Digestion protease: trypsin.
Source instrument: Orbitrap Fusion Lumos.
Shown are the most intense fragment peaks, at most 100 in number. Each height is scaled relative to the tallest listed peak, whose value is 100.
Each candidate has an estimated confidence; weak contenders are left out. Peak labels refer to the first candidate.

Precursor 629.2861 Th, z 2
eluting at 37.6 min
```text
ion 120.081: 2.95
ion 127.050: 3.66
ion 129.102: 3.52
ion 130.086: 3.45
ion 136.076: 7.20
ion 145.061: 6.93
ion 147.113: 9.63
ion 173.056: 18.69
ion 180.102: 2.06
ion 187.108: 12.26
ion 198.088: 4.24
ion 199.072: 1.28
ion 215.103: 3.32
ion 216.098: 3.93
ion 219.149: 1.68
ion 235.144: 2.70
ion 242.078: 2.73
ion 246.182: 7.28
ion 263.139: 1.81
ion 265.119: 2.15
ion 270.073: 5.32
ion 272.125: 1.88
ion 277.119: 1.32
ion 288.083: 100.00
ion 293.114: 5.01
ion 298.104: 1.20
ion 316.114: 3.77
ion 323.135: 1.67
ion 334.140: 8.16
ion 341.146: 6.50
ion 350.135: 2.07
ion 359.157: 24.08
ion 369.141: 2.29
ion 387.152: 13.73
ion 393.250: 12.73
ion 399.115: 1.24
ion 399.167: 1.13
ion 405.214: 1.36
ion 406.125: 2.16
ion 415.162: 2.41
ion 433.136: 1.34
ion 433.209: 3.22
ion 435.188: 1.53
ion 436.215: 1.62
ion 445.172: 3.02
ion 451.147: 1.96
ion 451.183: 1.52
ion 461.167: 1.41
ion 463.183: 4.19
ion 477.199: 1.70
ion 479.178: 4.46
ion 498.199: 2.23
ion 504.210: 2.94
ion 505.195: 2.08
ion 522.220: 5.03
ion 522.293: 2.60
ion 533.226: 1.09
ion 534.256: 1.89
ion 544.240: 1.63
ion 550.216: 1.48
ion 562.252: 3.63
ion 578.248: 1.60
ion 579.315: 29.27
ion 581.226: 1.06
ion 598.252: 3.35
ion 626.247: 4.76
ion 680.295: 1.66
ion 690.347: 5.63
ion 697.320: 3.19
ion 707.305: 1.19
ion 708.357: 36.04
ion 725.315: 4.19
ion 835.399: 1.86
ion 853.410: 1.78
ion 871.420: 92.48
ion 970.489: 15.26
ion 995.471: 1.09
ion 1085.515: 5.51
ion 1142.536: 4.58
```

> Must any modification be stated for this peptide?
Reportable modification: yes; deamidation on N1.

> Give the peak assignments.
120.081 [imm(F)]; 129.102 [y1-H2O]; 130.086 [y1-NH3]; 136.076 [imm(Y)]; 145.061 [a2]; 147.113 [y1]; 173.056 [b2]; 187.108 [internal DV-CO]; 215.103 [internal DV]; 235.144 [internal VY-CO]; 246.182 [y2]; 263.139 [internal VY]; 265.119 [internal YE-CO]; 270.073 [b3-H2O]; 272.125 [internal GDV]; 277.119 [internal EF]; 288.083 [b3]; 293.114 [internal YE]; 298.104 [internal EGE-H2O]; 316.114 [internal EGE]; 334.140 [internal GEF]; 350.135 [internal YEG]; 359.157 [a4]; 369.141 [b4-H2O]; 387.152 [b4]; 393.250 [y3]; 433.209 [internal GEFV]; 435.188 [internal GDVY]; 436.215 [y7²⁺]; 463.183 [internal EGEF]; 479.178 [internal YEGE]; 522.220 [a5]; 522.293 [y4]; 534.256 [y9-H2O²⁺]; 550.216 [b5]; 579.315 [y5]; 690.347 [y6-H2O]; 708.357 [y6]; 853.410 [y7-H2O]; 871.420 [y7]; 970.489 [y8]; 1085.515 [y9]; 1142.536 [y10]

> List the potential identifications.
N[+0.9840]GDVYEGEFVK
P(correct): 99%

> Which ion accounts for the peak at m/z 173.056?
The annotation at m/z 173.056 is b2, which stands for the first 2 residues (NG), charge 1+.